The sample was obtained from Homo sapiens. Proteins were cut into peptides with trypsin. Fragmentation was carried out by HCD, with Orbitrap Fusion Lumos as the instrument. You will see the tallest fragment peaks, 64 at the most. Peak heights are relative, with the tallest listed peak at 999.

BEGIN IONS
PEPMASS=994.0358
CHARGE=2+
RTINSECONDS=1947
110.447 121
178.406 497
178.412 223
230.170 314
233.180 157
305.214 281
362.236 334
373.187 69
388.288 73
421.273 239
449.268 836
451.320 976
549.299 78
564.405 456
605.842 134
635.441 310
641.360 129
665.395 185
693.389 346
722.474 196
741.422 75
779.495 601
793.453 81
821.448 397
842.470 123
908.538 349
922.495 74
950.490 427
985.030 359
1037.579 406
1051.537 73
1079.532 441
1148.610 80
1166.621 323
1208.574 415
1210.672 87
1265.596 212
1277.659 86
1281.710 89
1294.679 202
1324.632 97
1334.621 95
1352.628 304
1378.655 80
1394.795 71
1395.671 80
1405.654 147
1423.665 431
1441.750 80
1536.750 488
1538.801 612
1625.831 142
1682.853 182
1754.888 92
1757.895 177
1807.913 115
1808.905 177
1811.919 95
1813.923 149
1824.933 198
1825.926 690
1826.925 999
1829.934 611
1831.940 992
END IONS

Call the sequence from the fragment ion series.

The precursor at m/z 994.0358, charge 2+, has a neutral mass of 1986.057 Da.

Series: y; read from: C-terminus; start: water plus a proton (19.018):
y1 451.320: +432.302 = K(+304.21)
y2 564.405: +113.085 = L/I
y3 635.441: +71.036 = A
y4 722.474: +87.033 = S
y5 779.495: +57.021 = G
y6 908.538: +129.043 = E
y7 1037.579: +129.041 = E
y8 1166.621: +129.042 = E
y9 1294.679: +128.058 = Q
y10 1441.750: +147.071 = F
y11 1538.801: +97.051 = P
y12 1625.831: +87.030 = S
From the last y ion to the whole peptide (MH+): 361.23 = G with the terminal +304.21

Beginning at a proton (1.007), read the b ions from the N-terminus:
b1 362.236: +361.229 = G with the terminal +304.21
b2 449.268: +87.032 = S
b4 693.389: +244.121 = a mass that would fit F + P, or L/I + M
b5 821.448: +128.059 = Q
b6 950.490: +129.042 = E
b7 1079.532: +129.042 = E
b8 1208.574: +129.042 = E
b9 1265.596: +57.022 = G
b10 1352.628: +87.032 = S
b11 1423.665: +71.037 = A
b12 1536.750: +113.085 = L/I
Step from the final b ion to the whole peptide (MH+ - H2O): 432.30 = K(+304.21)

The peptide [+304.2071]-GSPFQEEEGSALK[+304.2071] is the match, with a theoretical mass of 1986.056 Da. Caveat: nothing in these steps tells L from I.

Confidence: 0.99
Interpreted peaks: 451.32 (y(1)), 564.41 (y(2)), 635.44 (y(3)), 722.47 (y(4)), 779.50 (y(5)), 908.54 (y(6)), 1037.58 (y(7)), 1166.62 (y(8)), 1294.68 (y(9)), 1441.75 (y(10)), 1538.80 (y(11)), 1625.83 (y(12)), 362.24 (b(1)), 449.27 (b(2)), 693.39 (b(4)), 821.45 (b(5)), 950.49 (b(6)), 1079.53 (b(7)), 1208.57 (b(8)), 1265.60 (b(9)), 1352.63 (b(10)), 1423.67 (b(11)), 1536.75 (b(12)), 1148.61 (y(8)-H2O), 1277.66 (y(9)-NH3), 1334.62 (b(10)-H2O), 1405.65 (b(11)-H2O), 421.27 (a(2)), 665.40 (a(4)), 793.45 (a(5)), 922.50 (a(6)), 1051.54 (a(7)), 1324.63 (a(10)), 1395.67 (a(11)), 985.03 (precursor-H2O++), 373.19 (internal PFQ), 305.21 (whole tag)